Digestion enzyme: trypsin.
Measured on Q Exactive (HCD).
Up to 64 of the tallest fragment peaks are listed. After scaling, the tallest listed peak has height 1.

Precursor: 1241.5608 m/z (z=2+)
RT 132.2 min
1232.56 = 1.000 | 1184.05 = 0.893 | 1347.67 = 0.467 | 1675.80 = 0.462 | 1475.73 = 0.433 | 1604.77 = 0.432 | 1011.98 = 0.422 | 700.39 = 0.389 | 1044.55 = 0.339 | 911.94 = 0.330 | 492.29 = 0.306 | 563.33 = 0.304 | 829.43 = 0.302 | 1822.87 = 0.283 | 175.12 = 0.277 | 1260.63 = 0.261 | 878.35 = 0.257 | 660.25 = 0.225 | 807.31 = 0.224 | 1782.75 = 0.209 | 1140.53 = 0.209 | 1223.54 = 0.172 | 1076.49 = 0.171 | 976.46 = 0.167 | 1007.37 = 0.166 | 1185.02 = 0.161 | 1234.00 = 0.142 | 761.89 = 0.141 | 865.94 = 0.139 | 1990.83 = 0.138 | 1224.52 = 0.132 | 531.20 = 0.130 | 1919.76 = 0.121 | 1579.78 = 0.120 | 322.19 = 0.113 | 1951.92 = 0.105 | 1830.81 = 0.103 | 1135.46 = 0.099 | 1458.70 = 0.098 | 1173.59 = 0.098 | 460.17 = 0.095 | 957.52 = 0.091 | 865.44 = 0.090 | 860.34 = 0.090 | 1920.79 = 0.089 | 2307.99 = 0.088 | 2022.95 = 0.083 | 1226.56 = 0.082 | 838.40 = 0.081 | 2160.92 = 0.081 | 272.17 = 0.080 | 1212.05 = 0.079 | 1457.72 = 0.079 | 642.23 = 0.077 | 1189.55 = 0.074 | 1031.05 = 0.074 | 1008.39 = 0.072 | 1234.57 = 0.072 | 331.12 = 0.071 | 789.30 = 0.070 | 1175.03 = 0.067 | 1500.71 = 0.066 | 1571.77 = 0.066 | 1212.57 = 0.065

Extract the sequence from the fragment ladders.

The precursor ion (m/z 1241.5608, charge 2+) has a neutral mass of 2481.107 Da.

The y-ion series, read from the C-terminus, with a start of 19.018 (water plus a proton):
y1 175.12: +156.10 = R
y2 322.19: +147.07 = F
y4 492.29: +170.10 = a gap that fits A + V, or G + L/I (order open)
y5 563.33: +71.04 = A
y6 700.39: +137.06 = H
y7 829.43: +129.04 = E
y8 957.52: +128.09 = K
y9 1044.55: +87.03 = S
y10 1173.59: +129.04 = E
y11 1260.63: +87.04 = S
y12 1347.67: +87.04 = S
y13 1475.73: +128.06 = Q
y14 1604.77: +129.04 = E
y15 1675.80: +71.03 = A
y16 1822.87: +147.07 = F
y17 1951.92: +129.05 = E
y18 2022.95: +71.03 = A
Step from the last y ion to MH+: 459.16 = a gap of unknown composition

Reading the b ions from the N-terminus, with a proton (1.007) as the start:
b(n) 331.12: +330.11 = a gap of unknown composition
b(n) 460.17: +129.05 = E
b(n) 531.20: +71.03 = A
b(n) 660.25: +129.05 = E
b(n) 807.31: +147.06 = F
b(n) 878.35: +71.04 = A
b(n) 1135.46: +257.11 = a gap that fits A + W, or E + Q (order open)
b(n) 1782.75: +647.29 = a gap of unknown composition
b(n) 1990.83: +208.08 = a gap that fits A + H (order open)
b(n) 2160.92: +170.09 = a gap that fits A + V, or G + L/I (order open)
b(n) 2307.99: +147.07 = F
From the final b ion to the whole peptide (MH+ minus water): 156.11 = R

Result: [330.11]EAEFAEQSSESKEHA[170.09]FR, incomplete where a mass is shown.

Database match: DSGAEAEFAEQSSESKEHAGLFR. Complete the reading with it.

DSGA accounts for the 330.11 gap (calc. 330.118).
GL accounts for the 170.09 gap (calc. 170.106).
Its calculated mass is 2481.104 Da, and the precursor gives 2481.107.

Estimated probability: 0.99
Peak assignments: 175.12 y1, 322.19 y2, 331.12 b4, 460.17 b5, 492.29 y4, 531.20 b6, 563.33 y5, 642.23 b7-H2O, 660.25 b7, 700.39 y6, 789.30 b8-H2O, 807.31 b8, 829.43 y7, 838.40 y15^2, 860.34 b9-H2O, 878.35 b9, 911.94 y16^2, 957.52 y8, 976.46 y17^2, 1011.98 y18^2, 1044.55 y9, 1076.49 y19^2, 1135.46 b11, 1140.53 y21^2, 1173.59 y10, 1175.03 y22-H2O^2, 1184.05 y22^2, 1232.56 precursor-H2O^2, 1260.63 y11, 1347.67 y12, 1457.72 y13-H2O, 1458.70 y13-NH3, 1475.73 y13, 1604.77 y14, 1675.80 y15, 1782.75 b17, 1822.87 y16, 1951.92 y17, 1990.83 b19, 2022.95 y18, 2160.92 b21, 2307.99 b22